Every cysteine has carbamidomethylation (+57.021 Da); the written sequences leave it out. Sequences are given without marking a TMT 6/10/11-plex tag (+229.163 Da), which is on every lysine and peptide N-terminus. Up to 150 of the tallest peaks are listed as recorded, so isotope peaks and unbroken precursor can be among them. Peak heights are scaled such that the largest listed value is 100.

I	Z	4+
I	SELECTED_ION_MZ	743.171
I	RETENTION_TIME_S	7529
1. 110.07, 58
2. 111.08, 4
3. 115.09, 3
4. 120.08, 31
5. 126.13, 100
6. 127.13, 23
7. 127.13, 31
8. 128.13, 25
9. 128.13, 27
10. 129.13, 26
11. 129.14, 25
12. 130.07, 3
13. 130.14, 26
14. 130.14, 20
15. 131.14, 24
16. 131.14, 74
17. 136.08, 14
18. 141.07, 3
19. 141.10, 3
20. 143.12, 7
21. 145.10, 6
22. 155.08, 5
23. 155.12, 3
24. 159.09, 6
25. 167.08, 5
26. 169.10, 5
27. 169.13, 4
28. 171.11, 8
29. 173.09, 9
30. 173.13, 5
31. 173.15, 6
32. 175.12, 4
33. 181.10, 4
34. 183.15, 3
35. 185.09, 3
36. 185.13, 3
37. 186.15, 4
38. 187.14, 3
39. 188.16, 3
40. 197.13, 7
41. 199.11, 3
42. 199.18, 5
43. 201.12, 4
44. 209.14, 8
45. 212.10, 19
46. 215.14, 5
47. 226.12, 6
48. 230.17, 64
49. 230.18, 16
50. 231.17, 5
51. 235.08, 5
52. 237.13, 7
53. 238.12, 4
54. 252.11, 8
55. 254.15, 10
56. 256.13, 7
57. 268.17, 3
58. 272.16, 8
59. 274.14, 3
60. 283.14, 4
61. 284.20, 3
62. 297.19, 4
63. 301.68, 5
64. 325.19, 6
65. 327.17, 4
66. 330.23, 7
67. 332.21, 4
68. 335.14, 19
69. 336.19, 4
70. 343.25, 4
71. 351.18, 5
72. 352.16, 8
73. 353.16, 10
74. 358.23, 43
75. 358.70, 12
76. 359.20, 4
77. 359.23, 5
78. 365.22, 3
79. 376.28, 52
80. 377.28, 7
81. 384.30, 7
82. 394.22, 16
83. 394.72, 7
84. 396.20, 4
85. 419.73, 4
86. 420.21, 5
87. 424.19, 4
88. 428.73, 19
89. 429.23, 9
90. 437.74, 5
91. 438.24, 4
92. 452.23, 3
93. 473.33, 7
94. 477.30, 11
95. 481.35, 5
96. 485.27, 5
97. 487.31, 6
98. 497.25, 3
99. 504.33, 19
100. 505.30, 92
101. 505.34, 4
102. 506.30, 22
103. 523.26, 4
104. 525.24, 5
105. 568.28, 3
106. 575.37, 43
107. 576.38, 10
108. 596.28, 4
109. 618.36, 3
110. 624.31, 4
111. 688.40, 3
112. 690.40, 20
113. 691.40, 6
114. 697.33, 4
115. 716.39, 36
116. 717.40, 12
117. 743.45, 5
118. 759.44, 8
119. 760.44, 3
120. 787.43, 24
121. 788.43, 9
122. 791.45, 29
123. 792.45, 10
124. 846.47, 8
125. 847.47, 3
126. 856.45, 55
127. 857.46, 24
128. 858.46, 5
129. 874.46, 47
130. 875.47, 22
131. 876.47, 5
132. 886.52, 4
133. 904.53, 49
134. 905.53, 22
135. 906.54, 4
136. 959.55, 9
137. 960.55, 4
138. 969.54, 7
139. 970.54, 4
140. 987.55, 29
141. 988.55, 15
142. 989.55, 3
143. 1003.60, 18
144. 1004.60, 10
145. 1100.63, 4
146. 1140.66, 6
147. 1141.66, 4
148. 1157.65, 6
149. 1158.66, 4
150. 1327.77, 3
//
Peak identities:
110.07  Imm-H
111.08  Imm-H isotope
120.08  Imm-F
126.13  tag reporter
127.13  tag reporter
127.13  tag reporter
128.13  tag reporter
128.13  tag reporter
129.13  tag reporter
129.14  tag reporter
130.14  tag reporter
130.14  tag reporter
131.14  tag reporter
131.14  tag reporter
143.12  internal-IG-28
145.10  internal-TA-28
155.08  internal-TA-18
171.11  internal-IG
173.09  internal-TA
173.13  internal-SL-28
187.14  internal-LT-28
197.13  internal-LT-18
201.12  internal-SL
209.14  internal-HV-28
212.10  internal-PN
215.14  internal-LT
230.17  whole tag
231.17  whole tag isotope
237.13  internal-HV
252.11  internal-NH
254.15  internal-ASL-18
256.13  internal-TAT-18
272.16  internal-ASL
274.14  internal-TAT
283.14  internal-PNA
284.20  internal-LIG
330.23  a1
351.18  internal-NHV
353.16  internal-TNH
358.23  b1
359.23  b1 isotope
376.28  y1
377.28  y1 isotope
424.19  internal-ATNH
429.23  internal-VLTD
452.23  internal-TNHV
477.30  a2
487.31  y2-17
504.33  y2
505.30  b2
505.34  y2 isotope
506.30  b2 isotope
575.37  y3
576.38  y3 isotope
688.40  a4
690.40  y4
691.40  y4 isotope
716.39  b4
717.40  b4 isotope
759.44  a5
760.44  a5 isotope
787.43  b5
788.43  b5 isotope
791.45  y5
792.45  y5 isotope
846.47  a6
847.47  a6 isotope
856.45  b6-18
857.46  b6-18 isotope
858.46  b6-18 2nd isotope
874.46  b6
875.47  b6 isotope
876.47  b6 2nd isotope
886.52  y6-18
904.53  y6
905.53  y6 isotope
906.54  y6 2nd isotope
959.55  a7
960.55  a7 isotope
969.54  b7-18
970.54  b7-18 isotope
987.55  b7
988.55  b7 isotope
989.55  b7 2nd isotope
1003.60  y7
1004.60  y7 isotope
1100.63  b8
1140.66  y8
1141.66  y8 isotope
1157.65  b9
1158.66  b9 isotope
Assignment: QFPNASLIGLTATATNHVLTDAQK
Probability: 0.99
Also possible: nothing close
Modifications: only the fixed ones | Calculated mass: 2968.6388 Da | Explained intensity: 83% | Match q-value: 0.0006 | Source protein: ATP-dependent DNA helicase Q1 (RECQL, P46063)

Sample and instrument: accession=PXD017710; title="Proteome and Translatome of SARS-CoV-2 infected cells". Organism of origin: Homo sapiens. Sample details: run type: fraction series; material: cells; fraction: 7. Digestion: trypsin. Recorded with HCD fragmentation (instrument: Q Exactive HF).